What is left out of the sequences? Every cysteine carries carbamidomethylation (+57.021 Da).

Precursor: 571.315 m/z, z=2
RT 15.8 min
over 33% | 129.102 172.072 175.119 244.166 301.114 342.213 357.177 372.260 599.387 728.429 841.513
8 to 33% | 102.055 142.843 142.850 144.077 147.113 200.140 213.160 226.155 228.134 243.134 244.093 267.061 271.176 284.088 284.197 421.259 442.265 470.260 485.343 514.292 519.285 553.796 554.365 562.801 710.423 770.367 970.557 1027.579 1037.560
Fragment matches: 102.055 immonium E | 129.102 y1-H2O | 144.077 a2 | 147.113 y1 | 172.072 b2 | 200.140 internal-NI-CO | 226.155 y2-H2O | 228.134 internal-NI | 243.134 internal-EL | 244.093 internal-EN | 244.166 y2 | 284.088 b3-NH3 | 301.114 b3 | 357.177 internal-LEN | 372.260 y3 | 421.259 y7++ | 470.260 internal-LENI | 485.343 y4 | 514.292 y9++ | 562.801 p-NH3++ | 599.387 y5 | 710.423 y6-H2O | 728.429 y6 | 770.367 b7 | 841.513 y7 | 970.557 y8 | 1027.579 y9
Proposed peptide: NGELENIKPK (confident)
Chemical formula: C49H84N14O17
Theoretical neutral mass: 1140.6139 Da
Bonds covered: 9 of 9
Taxon: Homo sapiens
Residues whose order the peaks leave open: none

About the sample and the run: This sample is of Homo sapiens origin. Experimental condition: material: right atrium biopsy; clinical group: mitral valve regurgitation; fraction: 7. Peptides were generated by digestion with trypsin. MS2 spectra: HCD, acquired on Q Exactive.